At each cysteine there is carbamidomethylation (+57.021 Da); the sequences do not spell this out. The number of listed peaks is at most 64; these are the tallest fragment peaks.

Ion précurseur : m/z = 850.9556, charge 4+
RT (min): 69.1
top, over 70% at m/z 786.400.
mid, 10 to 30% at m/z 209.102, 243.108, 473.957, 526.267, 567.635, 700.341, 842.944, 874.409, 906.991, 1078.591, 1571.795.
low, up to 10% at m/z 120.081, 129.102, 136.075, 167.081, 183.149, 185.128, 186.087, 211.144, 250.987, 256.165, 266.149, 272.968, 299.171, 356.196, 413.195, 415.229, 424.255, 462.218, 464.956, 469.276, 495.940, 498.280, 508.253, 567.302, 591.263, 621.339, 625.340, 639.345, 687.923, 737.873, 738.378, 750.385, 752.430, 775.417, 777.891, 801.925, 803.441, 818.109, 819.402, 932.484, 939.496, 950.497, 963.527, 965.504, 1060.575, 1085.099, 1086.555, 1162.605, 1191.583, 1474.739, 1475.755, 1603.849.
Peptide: KIAAFFAESLPSVGGQIIPPAGYFSQVAEHIR
Estimated probability: 90%
Alternatives: none
Modifications: none
Matched intensity: 46%
Cleavages seen: 9 of 31
Measured neutral mass: 3399.793 Da
Matched peaks:
625.340 → y5
939.496 → y8
1086.555 → y9
1474.739 → y13
737.873 → y13^2
1571.795 → y14
786.400 → y14^2
842.944 → y15^2
965.504 → b9
1078.591 → b10
1603.849 → b16
777.891 → y14-17^2
1060.575 → b10-18
906.991 → b18-17^2
243.108 → int. GGQ
256.165 → int. IAA
266.149 → int. PPA
299.171 → int. GQI
120.081 → imm F
136.075 → imm Y
738.378 → y13^2 13C

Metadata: The sample was obtained from Homo sapiens. Proteolysis: trypsin. Peptides were fragmented with HCD.